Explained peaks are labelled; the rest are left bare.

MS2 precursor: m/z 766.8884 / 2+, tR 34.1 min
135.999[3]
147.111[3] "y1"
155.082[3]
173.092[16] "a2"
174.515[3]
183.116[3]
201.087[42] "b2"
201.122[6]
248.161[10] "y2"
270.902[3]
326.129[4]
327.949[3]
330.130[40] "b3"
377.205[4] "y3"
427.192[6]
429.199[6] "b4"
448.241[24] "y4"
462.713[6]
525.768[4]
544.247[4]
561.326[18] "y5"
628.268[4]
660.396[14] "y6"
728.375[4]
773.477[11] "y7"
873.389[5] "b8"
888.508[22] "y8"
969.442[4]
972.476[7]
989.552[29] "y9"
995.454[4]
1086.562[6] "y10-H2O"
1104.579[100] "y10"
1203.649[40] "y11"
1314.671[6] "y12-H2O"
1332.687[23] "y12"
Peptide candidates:
1) AEEVDTDLVIAETK [near certain, 99%]
Precursor error: +0.3 ppm
Explained intensity: 85%
Bond coverage: 12 of 13
Source protein: Ribosome-recycling factor (frr, A0A0D8FWE9)
Taxon: Ferrimicrobium acidiphilum
Residues the ladder does not order: A1-E2

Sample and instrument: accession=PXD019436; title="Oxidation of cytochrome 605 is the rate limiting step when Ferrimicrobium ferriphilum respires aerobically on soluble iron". The sample was prepared from Ferrimicrobium acidiphilum DSM 19497. Sample details: strain: DSM 19497; material: cells. Proteolysis: trypsin. MS/MS on Orbitrap Fusion, fragmentation by HCD.